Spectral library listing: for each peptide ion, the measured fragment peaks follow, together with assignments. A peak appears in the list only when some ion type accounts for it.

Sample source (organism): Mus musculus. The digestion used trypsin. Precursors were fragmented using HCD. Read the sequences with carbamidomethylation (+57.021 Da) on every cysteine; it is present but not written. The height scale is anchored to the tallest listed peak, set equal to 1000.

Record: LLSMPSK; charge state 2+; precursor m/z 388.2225
	70.066; 101 <Imm-P>
	84.081; 147 <Imm-K-NH3>
	86.097; 1000 <Imm-L/I>
	129.102; 230 <y_1-H2O>
	130.086; 171 <y_1-NH3>
	147.113; 210 <y_1>
	173.128; 20 <internal LS-CO>
	185.091; 46 <internal PS>
	199.180; 403 <a_2>
	201.123; 86 <internal LS>
	219.079; 23 <internal SM>
	227.176; 76 <b_2>
	234.145; 69 <y_2>
	313.188; 40 <y_3-H2O>
	331.197; 474 <y_3>
	462.237; 19 <y_4>
	549.269; 124 <y_5>
	662.348; 31 <y_6>
ID confidence: very strong

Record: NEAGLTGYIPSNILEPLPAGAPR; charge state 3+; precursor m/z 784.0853
	175.118; 102 <y_1>
	183.149; 123 <internal IP-CO>
	187.143; 62 <internal LT-CO>
	197.128; 45 <internal LT-H2O>
	211.143; 85 <internal IP>
	215.138; 65 <internal LT>
	228.134; 56 <internal NI>
	243.132; 46 <internal LE>
	244.092; 122 <b_2>
	272.170; 60 <y_2>
	281.124; 69 <internal PSN-H2O>
	284.663; 168 <y_6²⁺>
	299.135; 113 <internal PSN>
	315.128; 54 <b_3>
	372.150; 64 <b_4>
	400.229; 54 <y_4>
	412.217; 97 <internal IPSN>
	471.265; 57 <y_5>
	485.231; 43 <b_5>
	525.302; 57 <internal PSNIL>
	568.322; 313 <y_6>
	654.339; 80 <internal PSNILE>
	778.457; 1000 <y_8>
	788.354; 49 <b_8-H2O>
	789.348; 50 <b_8-NH3>
	806.362; 83 <b_8>
	889.483; 60 <y_9-H2O>
	901.439; 72 <b_9-H2O>
	902.418; 73 <b_9-NH3>
	907.496; 291 <y_9>
	919.446; 171 <b_9>
	1020.583; 261 <y_10>
	1217.566; 87 <b_12>
	1330.666; 48 <b_13>
ID confidence: very strong

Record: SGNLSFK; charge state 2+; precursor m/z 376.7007
	60.045; 243 <a_1>
	84.081; 311 <Imm-K-NH3>
	86.097; 1000 <Imm-L/I>
	87.056; 135 <Imm-N>
	117.066; 176 <a_2>
	120.081; 312 <Imm-F>
	129.102; 350 <y_1-H2O>
	130.086; 251 <y_1-NH3>
	145.061; 198 <b_2>
	147.113; 429 <y_1>
	259.103; 83 <b_3>
	294.182; 124 <y_2>
	381.213; 127 <y_3>
	494.295; 42 <y_4>
	608.338; 48 <y_5>
	665.357; 48 <y_6>
ID confidence: very strong

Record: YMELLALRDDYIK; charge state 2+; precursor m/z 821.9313
	129.102; 415 <y_1-H2O>
	130.086; 450 <y_1-NH3>
	136.076; 1000 <Imm-Y>
	147.113; 778 <y_1>
	260.197; 269 <y_2>
	261.091; 113 <internal ME>
	267.116; 928 <a_2>
	295.111; 535 <b_2>
	374.173; 104 <internal MEL>
	423.261; 219 <y_3>
	424.153; 605 <b_3>
	509.244; 87 <a_4>
	537.237; 175 <b_4>
	538.283; 81 <y_4>
	610.357; 148 <y_10²⁺>
	674.879; 133 <y_11²⁺>
	740.399; 147 <y_12²⁺>
	809.412; 109 <y_6>
	812.916; 101 <p-H2O²⁺>
	922.501; 176 <y_7>
	976.507; 123 <y_8-NH3>
	993.538; 480 <y_8>
	1105.564; 123 <b_9>
	1106.616; 502 <y_9>
	1219.716; 281 <y_10>
	1220.599; 581 <b_10>
	1348.746; 359 <y_11>
	1383.663; 491 <b_11>
	1468.752; 214 <a_12>
	1496.757; 206 <b_12>
ID confidence: very strong